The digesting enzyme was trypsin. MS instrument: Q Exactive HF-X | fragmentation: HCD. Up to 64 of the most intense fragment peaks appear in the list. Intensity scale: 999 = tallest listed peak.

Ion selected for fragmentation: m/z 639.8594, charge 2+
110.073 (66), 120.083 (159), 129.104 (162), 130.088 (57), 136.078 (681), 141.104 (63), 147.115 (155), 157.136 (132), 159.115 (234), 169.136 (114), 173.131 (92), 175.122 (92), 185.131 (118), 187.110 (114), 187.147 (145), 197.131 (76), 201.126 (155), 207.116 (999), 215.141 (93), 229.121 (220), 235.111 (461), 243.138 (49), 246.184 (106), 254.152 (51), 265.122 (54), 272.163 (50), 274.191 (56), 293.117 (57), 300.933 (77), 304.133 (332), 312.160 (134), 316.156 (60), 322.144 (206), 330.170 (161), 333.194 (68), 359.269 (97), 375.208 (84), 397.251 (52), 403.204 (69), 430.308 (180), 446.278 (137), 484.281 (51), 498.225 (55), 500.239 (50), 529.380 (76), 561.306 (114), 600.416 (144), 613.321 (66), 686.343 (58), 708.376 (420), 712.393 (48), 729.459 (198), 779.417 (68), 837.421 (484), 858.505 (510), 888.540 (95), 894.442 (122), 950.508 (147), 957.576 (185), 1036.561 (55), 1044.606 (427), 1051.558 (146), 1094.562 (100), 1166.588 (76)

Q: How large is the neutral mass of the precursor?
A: Result 1277.704 Da; calc: (m/z − 1.00728) × 2.

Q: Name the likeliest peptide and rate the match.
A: AYSVEEAVALVK
Match probability: 0.99

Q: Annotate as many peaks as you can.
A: a2+ (207.116), Y immonium (136.078), y8+ (858.505), b2+ (235.111), y10+ (1044.606), b3-H2O+ (304.133), internal SV-CO (159.115), b3+ (322.144), y7+ (729.459), y9+ (957.576), y4+ (430.308), y1-H2O+ (129.104), y1+ (147.115), y6+ (600.416), internal AL-CO (157.136), internal AL (185.131), internal SV (187.110), y2+ (246.184), y3+ (359.269), y5+ (529.380), b4-H2O+ (403.204), internal SVE (316.156), y1-NH3+ (130.088)
Further peaks fit a co-eluting peptide: LDTLEFDLSAR/2 at m/z 640.34, with y1+ (175.122), b2+ (229.121), b3+ (330.170), y3+ (333.194), y4+ (446.278), y5+ (561.306), y6+ (708.376), y7+ (837.421), y8+ (950.508), y9+ (1051.558), y10+ (1166.588)